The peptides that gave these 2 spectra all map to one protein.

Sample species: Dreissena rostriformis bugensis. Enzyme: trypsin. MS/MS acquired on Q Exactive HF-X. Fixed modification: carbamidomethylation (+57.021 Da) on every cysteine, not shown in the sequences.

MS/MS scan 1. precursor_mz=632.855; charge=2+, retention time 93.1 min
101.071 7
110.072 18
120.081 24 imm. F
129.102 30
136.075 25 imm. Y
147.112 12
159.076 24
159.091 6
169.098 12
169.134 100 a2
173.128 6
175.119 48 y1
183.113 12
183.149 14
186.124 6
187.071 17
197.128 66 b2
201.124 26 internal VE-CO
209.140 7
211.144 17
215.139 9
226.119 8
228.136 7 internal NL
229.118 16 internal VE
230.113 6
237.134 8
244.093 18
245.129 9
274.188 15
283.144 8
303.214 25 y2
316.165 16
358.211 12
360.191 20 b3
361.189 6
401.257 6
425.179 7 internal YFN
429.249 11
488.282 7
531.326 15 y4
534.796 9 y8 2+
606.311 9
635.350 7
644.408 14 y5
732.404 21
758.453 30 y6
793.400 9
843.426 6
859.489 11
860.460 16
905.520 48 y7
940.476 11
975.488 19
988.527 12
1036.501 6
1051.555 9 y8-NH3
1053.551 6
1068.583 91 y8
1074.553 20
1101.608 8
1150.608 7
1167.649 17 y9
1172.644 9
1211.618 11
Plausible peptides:
1. PVYFNLVEKR: 99%

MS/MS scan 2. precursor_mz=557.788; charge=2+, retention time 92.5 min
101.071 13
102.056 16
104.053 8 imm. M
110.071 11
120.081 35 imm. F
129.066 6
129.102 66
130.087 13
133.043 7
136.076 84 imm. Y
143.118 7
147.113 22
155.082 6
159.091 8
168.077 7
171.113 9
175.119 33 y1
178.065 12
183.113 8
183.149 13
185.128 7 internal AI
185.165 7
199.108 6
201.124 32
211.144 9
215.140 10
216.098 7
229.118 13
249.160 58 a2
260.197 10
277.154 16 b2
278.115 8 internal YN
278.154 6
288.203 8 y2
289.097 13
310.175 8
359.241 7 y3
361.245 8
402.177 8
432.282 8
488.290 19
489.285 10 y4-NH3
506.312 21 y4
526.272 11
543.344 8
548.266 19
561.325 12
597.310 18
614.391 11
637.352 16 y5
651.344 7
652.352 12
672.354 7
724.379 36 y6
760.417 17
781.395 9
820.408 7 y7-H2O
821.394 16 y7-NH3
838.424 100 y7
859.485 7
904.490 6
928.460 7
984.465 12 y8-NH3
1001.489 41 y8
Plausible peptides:
1. IYNSMFAIR: 99%

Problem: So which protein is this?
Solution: Glutathione S-transferase (DPMN_004069, A0A9D4RVK1, Dreissena polymorpha).

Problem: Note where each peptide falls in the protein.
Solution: PVYFNLVEKR (128-137), IYNSMFAIR (160-168).

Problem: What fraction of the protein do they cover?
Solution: covered=19; length=210 residues; coverage=9%